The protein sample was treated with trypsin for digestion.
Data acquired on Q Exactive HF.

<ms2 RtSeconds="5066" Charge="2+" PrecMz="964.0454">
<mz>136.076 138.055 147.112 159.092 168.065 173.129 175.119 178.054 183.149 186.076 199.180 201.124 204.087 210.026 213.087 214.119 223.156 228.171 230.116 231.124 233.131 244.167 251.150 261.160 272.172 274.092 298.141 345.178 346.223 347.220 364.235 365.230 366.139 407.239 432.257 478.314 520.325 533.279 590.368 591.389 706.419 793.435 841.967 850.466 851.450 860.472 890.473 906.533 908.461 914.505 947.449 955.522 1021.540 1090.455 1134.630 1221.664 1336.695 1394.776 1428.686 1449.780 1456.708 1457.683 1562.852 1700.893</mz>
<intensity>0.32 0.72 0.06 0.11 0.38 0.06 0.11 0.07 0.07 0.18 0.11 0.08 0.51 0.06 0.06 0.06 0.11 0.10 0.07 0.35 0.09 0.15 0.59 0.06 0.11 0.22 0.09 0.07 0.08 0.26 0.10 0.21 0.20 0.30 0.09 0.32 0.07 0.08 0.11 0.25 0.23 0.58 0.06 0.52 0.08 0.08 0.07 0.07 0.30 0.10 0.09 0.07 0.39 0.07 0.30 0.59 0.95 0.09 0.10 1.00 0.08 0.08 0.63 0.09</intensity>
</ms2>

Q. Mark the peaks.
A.
173.129 internal-SL-CO
175.119 y1
201.124 internal-SL
223.156 internal-HL-CO
228.171 b2
251.150 internal-HL
261.160 internal-FL
272.172 y2
347.220 b3-H2O
364.235 internal-HLI
365.230 b3
478.314 b4
533.279 y4
591.389 b5
706.419 b6
793.435 y6
850.466 y14 2+
906.533 b8
908.461 y7
914.505 y15 2+
955.522 p-NH3 2+
1021.540 y8
1134.630 b10
1221.664 y10
1336.695 y11
1449.780 y12
1562.852 y13

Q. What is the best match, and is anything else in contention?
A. VKHLIDSLIDFLNFPR
Estimated confidence: 0.99

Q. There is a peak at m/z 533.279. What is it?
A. Assignment for m/z 533.279: y4, i.e. the last 4 residues (NFPR), charge 1+.

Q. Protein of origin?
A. Apolipoprotein B-100 (APOB, P04114), residues 4186 to 4201.